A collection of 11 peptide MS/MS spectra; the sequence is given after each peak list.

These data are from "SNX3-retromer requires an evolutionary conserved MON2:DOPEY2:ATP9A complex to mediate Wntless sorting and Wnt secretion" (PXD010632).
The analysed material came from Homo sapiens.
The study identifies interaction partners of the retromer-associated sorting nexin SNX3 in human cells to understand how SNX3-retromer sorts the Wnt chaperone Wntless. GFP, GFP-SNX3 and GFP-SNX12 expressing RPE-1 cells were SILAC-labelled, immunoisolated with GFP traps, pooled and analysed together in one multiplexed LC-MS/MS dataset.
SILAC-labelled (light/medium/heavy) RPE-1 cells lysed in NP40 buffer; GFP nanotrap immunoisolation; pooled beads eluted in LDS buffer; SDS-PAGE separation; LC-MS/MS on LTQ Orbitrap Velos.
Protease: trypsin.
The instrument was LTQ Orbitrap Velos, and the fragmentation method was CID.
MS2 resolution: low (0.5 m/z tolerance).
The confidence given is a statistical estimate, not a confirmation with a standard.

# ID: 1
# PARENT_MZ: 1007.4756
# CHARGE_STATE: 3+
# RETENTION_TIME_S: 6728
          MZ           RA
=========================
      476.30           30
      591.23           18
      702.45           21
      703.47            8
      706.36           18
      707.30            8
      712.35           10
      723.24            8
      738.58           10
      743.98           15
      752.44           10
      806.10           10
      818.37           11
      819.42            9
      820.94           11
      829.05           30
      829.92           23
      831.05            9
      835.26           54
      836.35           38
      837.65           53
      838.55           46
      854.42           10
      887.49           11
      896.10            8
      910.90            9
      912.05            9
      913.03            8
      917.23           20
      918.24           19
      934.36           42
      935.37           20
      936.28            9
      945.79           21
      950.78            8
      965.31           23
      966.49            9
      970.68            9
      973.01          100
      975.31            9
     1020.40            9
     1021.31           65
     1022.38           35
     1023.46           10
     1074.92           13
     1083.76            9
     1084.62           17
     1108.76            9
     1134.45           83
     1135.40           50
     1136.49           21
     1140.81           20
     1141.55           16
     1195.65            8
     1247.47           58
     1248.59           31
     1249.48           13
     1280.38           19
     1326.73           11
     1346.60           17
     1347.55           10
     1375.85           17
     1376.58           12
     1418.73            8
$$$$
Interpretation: LGTPDEQLEM[Oxidation]ANC[Carbamidomethyl]QAVILSVEDDTGHR[Label:13C(6)]
Match probability: 0.99
Interpreted peaks: 1134.45 (y10), 1021.31 (y9), 1247.47 (y11), 835.26 (y7), 837.65 (b15^2+), 1135.40 (y10 isotope), 934.36 (y8), 1022.38 (y9 isotope), 1248.59 (y11 isotope), 476.30 (y4), 829.05 (b15-18^2+), 965.31 (b9-18), 945.79 (y17^2+), 935.37 (y8 isotope), 917.23 (y24^3+ or y8-17), 1140.81 (y20^2+), 706.36 (y6), 591.23 (y5), 1346.60 (y12), 1326.73 (y23^2+), 887.49 (b16^2+), 1347.55 (y12 isotope), 854.42 (b8), 738.58 (b13^2+), 966.49 (b9-18 isotope), 707.30 (y6 isotope), 950.78 (y25^3+)

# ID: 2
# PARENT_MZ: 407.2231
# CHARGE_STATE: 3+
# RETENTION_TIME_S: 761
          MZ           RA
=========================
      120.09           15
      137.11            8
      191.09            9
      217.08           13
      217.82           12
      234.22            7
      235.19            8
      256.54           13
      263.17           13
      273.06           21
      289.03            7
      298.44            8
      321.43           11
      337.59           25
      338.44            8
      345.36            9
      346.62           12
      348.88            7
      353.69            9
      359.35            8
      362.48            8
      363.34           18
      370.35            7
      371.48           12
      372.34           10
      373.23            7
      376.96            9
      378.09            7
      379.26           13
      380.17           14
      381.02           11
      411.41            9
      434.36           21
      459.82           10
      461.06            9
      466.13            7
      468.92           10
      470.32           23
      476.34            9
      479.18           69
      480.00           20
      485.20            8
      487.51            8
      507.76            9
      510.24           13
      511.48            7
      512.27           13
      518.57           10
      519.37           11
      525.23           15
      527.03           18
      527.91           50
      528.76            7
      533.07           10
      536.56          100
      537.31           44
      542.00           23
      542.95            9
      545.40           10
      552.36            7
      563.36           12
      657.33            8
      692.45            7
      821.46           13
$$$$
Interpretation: FDK[Label:13C(6)15N(2)]EEEIR[Label:13C(6)15N(4)]K[Label:13C(6)15N(2)]
Match probability: 0.99
Interpreted peaks: 536.56 (y8^2+), 479.18 (y7^2+), 434.36 (y3), 120.09 (imm(F)), 821.46 (y6), 263.17 (b2), 346.62 (y5^2+), 217.82 (y3^2+), 563.36 (y4), 321.43 (y2), 411.41 (y6^2+), 235.19 (a2), 137.11 (y1-18), 657.33 (b5), 692.45 (y5)

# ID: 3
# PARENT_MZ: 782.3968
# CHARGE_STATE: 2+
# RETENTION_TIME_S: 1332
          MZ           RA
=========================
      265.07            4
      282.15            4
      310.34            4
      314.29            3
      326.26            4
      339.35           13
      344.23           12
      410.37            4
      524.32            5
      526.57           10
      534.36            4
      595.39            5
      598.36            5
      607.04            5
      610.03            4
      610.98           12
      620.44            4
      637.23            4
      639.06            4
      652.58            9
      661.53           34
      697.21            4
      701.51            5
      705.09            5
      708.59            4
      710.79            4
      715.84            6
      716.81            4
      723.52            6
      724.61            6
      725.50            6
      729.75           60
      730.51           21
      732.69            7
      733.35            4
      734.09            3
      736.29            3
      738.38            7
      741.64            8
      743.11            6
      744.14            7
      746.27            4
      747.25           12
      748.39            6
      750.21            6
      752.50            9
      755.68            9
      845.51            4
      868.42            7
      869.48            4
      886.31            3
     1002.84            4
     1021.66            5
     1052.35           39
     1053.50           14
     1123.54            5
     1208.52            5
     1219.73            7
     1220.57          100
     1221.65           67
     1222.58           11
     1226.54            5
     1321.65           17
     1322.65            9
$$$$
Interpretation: NQTPAPSAAQTSAPSK[Label:13C(6)15N(2)]
Match probability: 0.99
Interpreted peaks: 1220.57 (y13), 1221.65 (y13 isotope), 1052.35 (y11), 661.53 (y14^2+), 1321.65 (y14), 1053.50 (y11 isotope), 339.35 (y3), 610.98 (y13^2+), 344.23 (b3), 526.57 (y11^2+), 1322.65 (b14), 652.58 (y14-18^2+), 868.42 (y9), 598.36 (y6), 1208.52 (b13-17), 1123.54 (y12), 869.48 (y9 isotope), 410.37 (y4), 326.26 (b3-18)

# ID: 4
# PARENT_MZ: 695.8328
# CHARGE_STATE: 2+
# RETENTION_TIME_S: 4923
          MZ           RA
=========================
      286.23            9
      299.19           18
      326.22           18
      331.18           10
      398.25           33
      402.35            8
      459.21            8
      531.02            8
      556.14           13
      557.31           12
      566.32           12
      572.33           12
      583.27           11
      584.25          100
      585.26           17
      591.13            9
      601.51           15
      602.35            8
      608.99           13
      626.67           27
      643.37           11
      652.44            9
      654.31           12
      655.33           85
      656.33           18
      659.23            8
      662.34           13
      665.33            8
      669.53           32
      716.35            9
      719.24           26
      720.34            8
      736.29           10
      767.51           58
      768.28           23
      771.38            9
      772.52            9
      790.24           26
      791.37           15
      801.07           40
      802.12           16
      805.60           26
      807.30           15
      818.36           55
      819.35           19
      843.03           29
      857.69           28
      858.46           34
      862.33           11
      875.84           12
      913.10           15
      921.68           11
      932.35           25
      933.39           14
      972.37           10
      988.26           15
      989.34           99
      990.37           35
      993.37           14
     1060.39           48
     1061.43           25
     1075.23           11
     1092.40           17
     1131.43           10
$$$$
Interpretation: GMAAAGNYAWVNR[Label:13C(6)15N(4)]
Match probability: 0.99
Interpreted peaks: 584.25 (y4), 989.34 (y8), 655.33 (y5), 818.36 (y6), 1060.39 (y9), 990.37 (y8 isotope), 398.25 (y3), 790.24 (b9-17), 719.24 (b8-17), 932.35 (y7), 1061.43 (y9 isotope), 819.35 (y6 isotope), 299.19 (y2), 656.33 (y5 isotope), 585.26 (y4 isotope), 1092.40 (b11), 791.37 (b9-17 isotope), 807.30 (b9), 933.39 (y7 isotope), 993.37 (b10), 556.14 (b7-17), 566.32 (y4-18 or y10^2+), 736.29 (b8), 972.37 (y8-17), 1131.43 (y10), 331.18 (b4), 720.34 (b8-17 isotope), 531.02 (y9^2+), 402.35 (b5), 459.21 (b6)

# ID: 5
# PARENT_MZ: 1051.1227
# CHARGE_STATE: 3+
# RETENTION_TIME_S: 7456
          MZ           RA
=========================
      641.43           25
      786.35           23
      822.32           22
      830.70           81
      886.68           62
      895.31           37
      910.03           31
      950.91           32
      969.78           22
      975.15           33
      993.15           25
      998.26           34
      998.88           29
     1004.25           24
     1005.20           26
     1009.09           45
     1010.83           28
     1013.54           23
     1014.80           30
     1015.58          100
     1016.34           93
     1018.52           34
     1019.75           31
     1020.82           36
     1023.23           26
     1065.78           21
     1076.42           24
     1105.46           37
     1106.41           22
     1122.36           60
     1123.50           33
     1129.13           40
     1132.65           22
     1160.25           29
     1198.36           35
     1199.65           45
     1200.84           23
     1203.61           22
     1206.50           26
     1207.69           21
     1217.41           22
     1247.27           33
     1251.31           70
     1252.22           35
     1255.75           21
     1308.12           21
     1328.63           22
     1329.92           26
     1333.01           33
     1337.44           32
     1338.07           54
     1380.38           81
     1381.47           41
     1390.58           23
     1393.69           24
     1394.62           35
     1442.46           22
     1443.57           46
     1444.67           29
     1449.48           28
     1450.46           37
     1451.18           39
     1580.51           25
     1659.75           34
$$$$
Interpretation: QDEDYDEQVEESLQDEDDNDVYILTK[Label:2H(4)]
Match probability: 0.99
Interpreted peaks: 1015.58 (y17^2+), 1380.38 (b11), 1251.31 (b10 or y21^2+), 886.68 (y15^2+), 1122.36 (b9), 1443.57 (y12), 1199.65 (y10), 1381.47 (b11 isotope), 1129.13 (y19^2+), 895.31 (b7), 1450.46 (b24^2+ or b12-17), 1123.50 (b9 isotope), 1333.01 (y22^2+), 950.91 (y16^2+), 1337.44 (b22^2+), 1444.67 (y12 isotope), 1449.48 (b12-18), 1206.50 (b20^2+), 1005.20 (b8-18), 1023.23 (b8), 641.43 (y5), 1580.51 (b13), 786.35 (y13^2+), 1390.58 (y23^2+), 1200.84 (y10 isotope), 1328.63 (y11), 1255.75 (b21^2+)

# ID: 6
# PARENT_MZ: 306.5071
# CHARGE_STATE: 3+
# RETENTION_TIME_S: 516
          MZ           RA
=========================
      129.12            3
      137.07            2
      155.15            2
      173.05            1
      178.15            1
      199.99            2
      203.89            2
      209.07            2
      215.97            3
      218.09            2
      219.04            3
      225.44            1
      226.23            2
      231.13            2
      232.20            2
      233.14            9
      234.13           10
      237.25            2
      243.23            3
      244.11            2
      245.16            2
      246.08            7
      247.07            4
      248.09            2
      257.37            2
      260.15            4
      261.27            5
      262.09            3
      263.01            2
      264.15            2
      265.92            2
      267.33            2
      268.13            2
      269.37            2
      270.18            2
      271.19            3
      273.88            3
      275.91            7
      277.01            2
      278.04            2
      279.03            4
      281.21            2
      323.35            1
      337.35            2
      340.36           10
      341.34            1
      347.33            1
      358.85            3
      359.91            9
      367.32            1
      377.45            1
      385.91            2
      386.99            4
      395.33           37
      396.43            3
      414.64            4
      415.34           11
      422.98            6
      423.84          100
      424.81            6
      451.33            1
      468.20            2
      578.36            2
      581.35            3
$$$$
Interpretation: AGAHLQGGAK[Label:13C(6)15N(2)]
Match probability: 0.99
Interpreted peaks: 423.84 (y9^2+), 395.33 (y8^2+), 340.36 (y4), 359.91 (y7^2+), 581.35 (y6), 129.12 (b2)

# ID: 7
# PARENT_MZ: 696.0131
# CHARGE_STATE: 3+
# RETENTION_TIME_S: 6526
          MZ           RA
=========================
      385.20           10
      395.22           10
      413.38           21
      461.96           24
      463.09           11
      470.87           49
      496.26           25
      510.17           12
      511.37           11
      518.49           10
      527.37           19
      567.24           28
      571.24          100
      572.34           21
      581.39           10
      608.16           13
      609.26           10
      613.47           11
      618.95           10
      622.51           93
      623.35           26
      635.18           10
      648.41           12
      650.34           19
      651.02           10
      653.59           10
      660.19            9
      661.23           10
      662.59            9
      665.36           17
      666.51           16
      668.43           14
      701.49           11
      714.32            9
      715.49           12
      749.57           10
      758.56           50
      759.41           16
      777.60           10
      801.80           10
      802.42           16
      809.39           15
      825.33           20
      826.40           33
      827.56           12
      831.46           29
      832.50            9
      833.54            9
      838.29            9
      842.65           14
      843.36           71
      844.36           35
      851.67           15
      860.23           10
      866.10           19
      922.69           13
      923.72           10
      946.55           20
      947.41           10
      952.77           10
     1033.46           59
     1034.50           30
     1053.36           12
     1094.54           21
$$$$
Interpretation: QFHETAEPISDFLSVTEK[Label:13C(6)15N(2)]
Match probability: 0.99
Interpreted peaks: 571.24 (y5), 622.51 (y11^2+), 843.36 (b7), 1033.46 (y9), 758.56 (b13^2+), 470.87 (b8^2+), 844.36 (b7 isotope), 826.40 (b7-17), 1034.50 (y9 isotope), 831.46 (y7), 572.34 (y5 isotope), 946.55 (y8), 825.33 (b7-18), 527.37 (b9^2+), 851.67 (b15^2+), 827.56 (b7-17 isotope), 1053.36 (b9), 947.41 (y8 isotope), 385.20 (y3 or a3), 801.80 (b14^2+), 395.22 (b3-18), 832.50 (y7 isotope), 714.32 (b6)

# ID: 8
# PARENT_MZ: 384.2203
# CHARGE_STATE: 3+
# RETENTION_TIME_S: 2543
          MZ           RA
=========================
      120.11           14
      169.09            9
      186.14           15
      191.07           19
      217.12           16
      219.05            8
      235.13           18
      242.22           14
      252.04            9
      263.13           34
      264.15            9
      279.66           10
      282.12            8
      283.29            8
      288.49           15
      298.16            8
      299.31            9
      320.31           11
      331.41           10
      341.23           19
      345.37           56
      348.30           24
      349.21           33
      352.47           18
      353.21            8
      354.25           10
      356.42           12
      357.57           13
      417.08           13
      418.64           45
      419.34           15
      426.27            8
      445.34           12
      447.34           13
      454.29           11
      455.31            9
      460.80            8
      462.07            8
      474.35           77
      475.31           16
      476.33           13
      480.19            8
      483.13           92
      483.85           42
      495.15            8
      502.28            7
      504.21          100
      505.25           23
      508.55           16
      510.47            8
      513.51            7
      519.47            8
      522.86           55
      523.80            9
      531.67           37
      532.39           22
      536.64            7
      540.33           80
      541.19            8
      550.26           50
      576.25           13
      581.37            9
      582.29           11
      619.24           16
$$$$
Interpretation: ANEFLEVGK[Label:13C(6)15N(2)]K[Label:13C(6)15N(2)]
Match probability: 0.99
Interpreted peaks: 483.13 (y8^2+), 540.33 (y9^2+), 345.37 (y6^2+), 418.64 (y7^2+), 348.30 (y3), 288.49 (b5^2+ or y5^2+), 186.14 (b2), 120.11 (imm(F)), 576.25 (y5), 447.34 (y4), 169.09 (b2-17), 462.07 (b4)

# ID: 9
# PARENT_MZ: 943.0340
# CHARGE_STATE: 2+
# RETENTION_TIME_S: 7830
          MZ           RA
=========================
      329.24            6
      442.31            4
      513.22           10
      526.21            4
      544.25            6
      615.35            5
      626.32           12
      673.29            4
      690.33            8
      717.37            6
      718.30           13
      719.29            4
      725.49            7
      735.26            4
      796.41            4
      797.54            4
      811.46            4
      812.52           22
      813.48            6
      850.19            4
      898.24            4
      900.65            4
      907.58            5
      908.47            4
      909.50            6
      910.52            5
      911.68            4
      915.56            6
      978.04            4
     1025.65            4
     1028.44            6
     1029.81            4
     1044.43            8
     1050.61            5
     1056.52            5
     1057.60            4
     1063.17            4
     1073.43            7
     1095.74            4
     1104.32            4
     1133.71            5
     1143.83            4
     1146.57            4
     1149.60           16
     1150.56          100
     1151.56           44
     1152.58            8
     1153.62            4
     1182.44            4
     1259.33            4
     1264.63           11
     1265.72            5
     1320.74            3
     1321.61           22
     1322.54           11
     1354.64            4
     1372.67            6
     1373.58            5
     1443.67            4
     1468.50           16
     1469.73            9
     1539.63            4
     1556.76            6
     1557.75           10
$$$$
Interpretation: GIFVFGNPQLSVIALGSR[Label:13C(6)15N(4)]
Match probability: 0.99
Interpreted peaks: 1150.56 (y11), 1151.56 (y11 isotope), 1321.61 (y13), 812.52 (y8), 718.30 (b7-17), 626.32 (y6), 1264.63 (y12), 1322.54 (y13 isotope), 513.22 (y5), 725.49 (y7), 1073.43 (b10), 813.48 (y8 isotope), 717.37 (b7-18), 1556.76 (b15), 1372.67 (b13), 329.24 (y3), 1265.72 (y12 isotope), 1056.52 (b10-17), 1373.58 (b13 isotope), 1057.60 (b10-17 isotope), 1443.67 (b14), 735.26 (b7), 1354.64 (b13-18), 442.31 (y4), 719.29 (b7-17 isotope)

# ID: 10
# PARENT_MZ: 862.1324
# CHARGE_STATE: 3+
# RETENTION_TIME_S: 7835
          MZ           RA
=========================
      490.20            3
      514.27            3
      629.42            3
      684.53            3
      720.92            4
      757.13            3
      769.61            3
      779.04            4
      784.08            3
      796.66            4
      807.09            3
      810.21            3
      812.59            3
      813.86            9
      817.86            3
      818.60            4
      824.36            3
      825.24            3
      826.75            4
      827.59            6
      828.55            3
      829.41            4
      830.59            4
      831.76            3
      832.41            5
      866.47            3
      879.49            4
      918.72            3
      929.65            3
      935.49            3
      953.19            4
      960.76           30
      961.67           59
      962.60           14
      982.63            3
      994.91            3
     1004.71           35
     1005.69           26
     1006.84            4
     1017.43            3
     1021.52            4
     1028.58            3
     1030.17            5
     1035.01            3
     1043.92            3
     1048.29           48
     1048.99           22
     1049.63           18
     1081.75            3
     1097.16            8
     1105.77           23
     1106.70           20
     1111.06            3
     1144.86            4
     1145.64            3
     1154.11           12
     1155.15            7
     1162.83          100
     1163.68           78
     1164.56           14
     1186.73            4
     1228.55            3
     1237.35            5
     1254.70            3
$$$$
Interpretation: LFNDSSPVVLEESWDALNAITK[Label:2H(4)]K[Label:2H(4)]
Match probability: 0.90
Interpreted peaks: 1162.83 (y21^2+), 1048.29 (y19^2+), 1004.71 (y18^2+), 960.76 (y17^2+), 1105.77 (y20^2+), 813.86 (y14^2+), 490.20 (b4), 866.47 (y8), 757.13 (y13^2+), 1254.70 (y11)

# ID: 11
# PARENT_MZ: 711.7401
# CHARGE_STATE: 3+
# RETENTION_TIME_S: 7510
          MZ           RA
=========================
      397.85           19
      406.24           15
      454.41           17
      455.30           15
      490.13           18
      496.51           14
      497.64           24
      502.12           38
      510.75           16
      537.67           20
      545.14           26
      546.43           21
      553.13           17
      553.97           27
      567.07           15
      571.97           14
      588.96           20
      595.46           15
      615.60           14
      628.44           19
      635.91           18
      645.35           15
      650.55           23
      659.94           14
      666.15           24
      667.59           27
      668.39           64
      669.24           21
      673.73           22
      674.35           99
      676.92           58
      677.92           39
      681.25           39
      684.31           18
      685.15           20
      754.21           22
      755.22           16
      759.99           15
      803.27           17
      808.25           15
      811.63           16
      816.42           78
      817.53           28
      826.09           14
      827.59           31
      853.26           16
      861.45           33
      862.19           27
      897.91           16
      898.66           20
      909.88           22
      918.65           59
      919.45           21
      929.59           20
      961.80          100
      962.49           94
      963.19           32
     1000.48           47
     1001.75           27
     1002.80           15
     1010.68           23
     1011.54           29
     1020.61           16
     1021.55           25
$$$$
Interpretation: LPSNTLDR[Label:13C(6)15N(4)]LLALNSLYSPK[Label:13C(6)15N(2)]
Match probability: 0.99
Interpreted peaks: 961.80 (y17^2+), 674.35 (y18^3+), 816.42 (y7), 918.65 (y16^2+), 1000.48 (y9), 502.12 (y4), 861.45 (y15^2+), 817.53 (y7 isotope), 1010.68 (y18^2+), 929.59 (y8), 684.31 (y6-18), 454.41 (b8^2+), 897.91 (b16^2+), 1020.61 (b9), 510.75 (b9^2+), 759.99 (b14^2+)